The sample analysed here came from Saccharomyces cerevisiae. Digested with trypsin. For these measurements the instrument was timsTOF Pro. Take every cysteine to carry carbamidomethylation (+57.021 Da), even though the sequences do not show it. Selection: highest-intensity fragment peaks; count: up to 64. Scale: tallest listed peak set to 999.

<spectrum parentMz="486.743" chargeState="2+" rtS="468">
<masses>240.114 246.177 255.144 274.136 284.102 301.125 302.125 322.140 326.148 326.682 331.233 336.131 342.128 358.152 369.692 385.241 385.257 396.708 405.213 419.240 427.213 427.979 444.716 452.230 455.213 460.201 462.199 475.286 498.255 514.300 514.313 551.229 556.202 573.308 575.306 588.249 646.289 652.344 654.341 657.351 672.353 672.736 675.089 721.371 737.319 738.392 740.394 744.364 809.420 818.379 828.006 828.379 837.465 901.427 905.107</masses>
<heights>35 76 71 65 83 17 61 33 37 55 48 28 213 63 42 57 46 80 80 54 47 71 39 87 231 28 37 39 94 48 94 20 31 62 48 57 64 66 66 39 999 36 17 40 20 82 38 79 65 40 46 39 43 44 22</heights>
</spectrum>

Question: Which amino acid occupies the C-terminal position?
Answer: K (lysine).

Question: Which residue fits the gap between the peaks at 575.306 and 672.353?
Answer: The residue matching the gap of 97.047 is proline (P), residue mass 97.053.

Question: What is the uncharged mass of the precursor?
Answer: Neutral mass = 2 × (m/z − 1.00728) = 971.471 Da.

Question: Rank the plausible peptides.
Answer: YHPDELAK
Probability: 95%

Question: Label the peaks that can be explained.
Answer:
- 331.233: y3
- 575.306: y5
- 672.353: y6
- 809.420: y7
- 405.213: y7++
- 301.125: b2
- 654.341: y6-H2O
- 737.319: b6-H2O
- 342.128: internal PDE
- 455.213: internal PDEL

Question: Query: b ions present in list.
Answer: b2.

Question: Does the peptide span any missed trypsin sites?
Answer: No, none.

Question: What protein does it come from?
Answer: Glucokinase-1 (GLK1, P17709), residues 143 to 150.